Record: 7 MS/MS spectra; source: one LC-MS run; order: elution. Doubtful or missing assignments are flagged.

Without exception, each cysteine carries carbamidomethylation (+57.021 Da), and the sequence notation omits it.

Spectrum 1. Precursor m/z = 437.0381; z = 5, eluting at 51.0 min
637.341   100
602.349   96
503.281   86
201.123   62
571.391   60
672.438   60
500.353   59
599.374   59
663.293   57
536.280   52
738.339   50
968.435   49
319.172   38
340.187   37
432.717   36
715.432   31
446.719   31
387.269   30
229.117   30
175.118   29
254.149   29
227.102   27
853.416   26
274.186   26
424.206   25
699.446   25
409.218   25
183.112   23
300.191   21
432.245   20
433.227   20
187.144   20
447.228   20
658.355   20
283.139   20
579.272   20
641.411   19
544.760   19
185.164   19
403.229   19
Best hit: KRPDEEHVNSYVKPELLK, 0.60
Matched peaks:
  187.144 y3^2+
  300.191 y5^2+
  446.719 b7^2+
  544.760 b9-17^2+
  599.374 y5
  738.339 b6-17

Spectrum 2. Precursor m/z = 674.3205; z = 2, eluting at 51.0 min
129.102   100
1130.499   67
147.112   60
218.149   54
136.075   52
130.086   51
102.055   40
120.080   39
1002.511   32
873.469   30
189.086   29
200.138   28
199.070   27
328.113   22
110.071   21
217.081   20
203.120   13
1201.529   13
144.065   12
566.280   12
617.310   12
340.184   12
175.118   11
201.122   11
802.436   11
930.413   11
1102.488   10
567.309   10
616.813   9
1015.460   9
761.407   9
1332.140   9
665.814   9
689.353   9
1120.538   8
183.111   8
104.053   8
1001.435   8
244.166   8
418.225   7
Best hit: DTEEALRDAEAK, 0.99
Matched peaks:
  102.055 imm E
  129.102 y1-18
  130.086 y1-17
  147.112 y1
  189.086 a2
  199.070 b2-18
  200.138 y2-18
  201.122 y2-17
  217.081 b2
  218.149 y2
  328.113 b3-18
  418.225 y4
  566.280 y10^2+
  616.813 y11^2+
  617.310 y11^2+ isotope
  665.814 parent-17^2+
  689.353 y6
  802.436 y7
  873.469 y8
  930.413 b8
  1001.435 b9
  1002.511 y9
  1102.488 a10
  1130.499 b10
  1201.529 b11

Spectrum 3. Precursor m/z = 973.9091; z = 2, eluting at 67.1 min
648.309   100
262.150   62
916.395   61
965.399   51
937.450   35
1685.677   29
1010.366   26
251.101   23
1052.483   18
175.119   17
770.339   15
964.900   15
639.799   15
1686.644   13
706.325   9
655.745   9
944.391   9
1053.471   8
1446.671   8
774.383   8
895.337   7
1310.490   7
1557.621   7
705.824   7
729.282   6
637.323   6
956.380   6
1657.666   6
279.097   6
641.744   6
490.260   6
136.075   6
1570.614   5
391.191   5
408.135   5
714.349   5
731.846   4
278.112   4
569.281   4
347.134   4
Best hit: DYEEDSRDYHFVESR, 0.99
Matched peaks:
  136.075 imm Y
  175.119 y1
  251.101 a2
  262.150 y2
  279.097 b2
  391.191 y3
  408.135 b3
  490.260 y4
  637.323 y5
  639.799 y10-17^2+
  648.309 y10^2+
  655.745 b10^2+
  705.824 y11^2+
  706.325 y11^2+ isotope
  729.282 b11^2+
  770.339 y12^2+
  774.383 y6
  895.337 b7
  916.395 y14^2+
  937.450 y7
  964.900 parent-18^2+
  965.399 parent-17^2+
  1010.366 b8
  1052.483 y8
  1310.490 b10
  1657.666 a13
  1685.677 b13

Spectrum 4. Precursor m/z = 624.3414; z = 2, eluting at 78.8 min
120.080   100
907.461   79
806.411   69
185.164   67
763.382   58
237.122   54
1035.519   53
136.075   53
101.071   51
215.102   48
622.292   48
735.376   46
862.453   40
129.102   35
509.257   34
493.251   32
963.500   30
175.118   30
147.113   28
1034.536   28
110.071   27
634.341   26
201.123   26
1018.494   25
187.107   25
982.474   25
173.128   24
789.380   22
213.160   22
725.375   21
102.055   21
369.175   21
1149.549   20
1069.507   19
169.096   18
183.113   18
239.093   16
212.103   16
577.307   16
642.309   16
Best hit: LVQTALENFGR, 0.99
Matched peaks:
  101.071 imm Q
  102.055 imm E
  120.080 imm F
  175.118 y1
  185.164 a2
  213.160 b2
  493.251 y4
  509.257 y9-18^2+
  622.292 y5
  735.376 y6
  789.380 y7-17
  806.411 y7
  907.461 y8
  1018.494 y9-17
  1035.519 y9
Likely co-fragmented peptide: VDATVETSLGEK (2+, m/z 624.82): y1 147.113, b2 215.102, y6 634.341, y7 763.382, y8 862.453, y9 963.500, y10 1034.536

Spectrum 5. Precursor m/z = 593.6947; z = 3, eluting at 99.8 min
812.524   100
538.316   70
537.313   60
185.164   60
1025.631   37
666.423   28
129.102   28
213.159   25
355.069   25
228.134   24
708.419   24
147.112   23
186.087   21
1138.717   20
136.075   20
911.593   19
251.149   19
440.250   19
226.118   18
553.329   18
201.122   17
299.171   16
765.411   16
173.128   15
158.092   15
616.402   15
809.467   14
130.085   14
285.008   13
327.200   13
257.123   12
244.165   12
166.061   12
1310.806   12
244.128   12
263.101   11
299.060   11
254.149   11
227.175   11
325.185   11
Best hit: VLNAATALNVPVKDILK, 0.99
Matched peaks:
  129.102 y1-18
  130.085 y1-17
  147.112 y1
  185.164 a2
  213.159 b2
  226.118 int. AAT-18
  244.128 int. AAT
  257.123 int. NAA
  299.171 int. LNA
  327.200 b3
  440.250 int. PVKD
  553.329 int. PVKDI
  616.402 y5
  812.524 y7
  911.593 y8
  1025.631 y9
  1138.717 y10
  1310.806 y12

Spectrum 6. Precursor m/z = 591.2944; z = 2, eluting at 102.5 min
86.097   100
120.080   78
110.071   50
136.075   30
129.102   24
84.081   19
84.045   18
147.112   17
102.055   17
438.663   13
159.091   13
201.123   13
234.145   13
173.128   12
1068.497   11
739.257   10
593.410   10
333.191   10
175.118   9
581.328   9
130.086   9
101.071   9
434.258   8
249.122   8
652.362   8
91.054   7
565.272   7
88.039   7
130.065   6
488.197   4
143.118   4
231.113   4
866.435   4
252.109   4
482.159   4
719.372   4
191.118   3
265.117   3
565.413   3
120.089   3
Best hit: ISDFGLSEWK, 0.99
Matched peaks:
  84.045 imm E-18
  84.081 imm K-17
  86.097 imm L/I
  88.039 imm D
  102.055 imm E
  120.080 imm F
  129.102 y1-18
  130.086 y1-17
  147.112 y1
  159.091 imm W
  173.128 a2
  201.123 b2
  333.191 y2
  719.372 y6
  866.435 y7
  1068.497 y9

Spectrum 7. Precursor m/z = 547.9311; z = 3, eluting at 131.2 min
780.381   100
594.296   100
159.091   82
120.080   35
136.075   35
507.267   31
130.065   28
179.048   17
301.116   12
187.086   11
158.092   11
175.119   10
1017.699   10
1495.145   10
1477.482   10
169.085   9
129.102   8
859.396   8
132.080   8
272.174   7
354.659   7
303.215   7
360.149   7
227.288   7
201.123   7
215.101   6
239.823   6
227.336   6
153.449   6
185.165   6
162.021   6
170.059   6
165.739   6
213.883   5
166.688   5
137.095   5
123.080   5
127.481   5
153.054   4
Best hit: VDNAYWIWSFQGR, 0.90
Matched peaks:
  120.080 imm F
  136.075 imm Y
  158.092 y1-17
  159.091 imm W
  175.119 y1
  215.101 b2
  301.116 int. DNA
  507.267 y4
  594.296 y5
  780.381 y6

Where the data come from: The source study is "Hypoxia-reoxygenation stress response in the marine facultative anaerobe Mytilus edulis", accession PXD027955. Sample origin: Mytilus edulis. Digestive gland mitochondria; Pro-Q Diamond phosphoprotein enrichment; short SDS-PAGE, in-gel reduction, alkylation, trypsin digestion, StageTip cleanup; nano-LC reversed phase ESI-MS/MS on Q Exactive Plus, label-free. The sample: material: digestive gland mitochondria; extract: phosphoprotein enrichment; treatment: hypoxia-reoxygenation (10 min anoxia, 15 min reoxygenation). The digest was prepared with trypsin.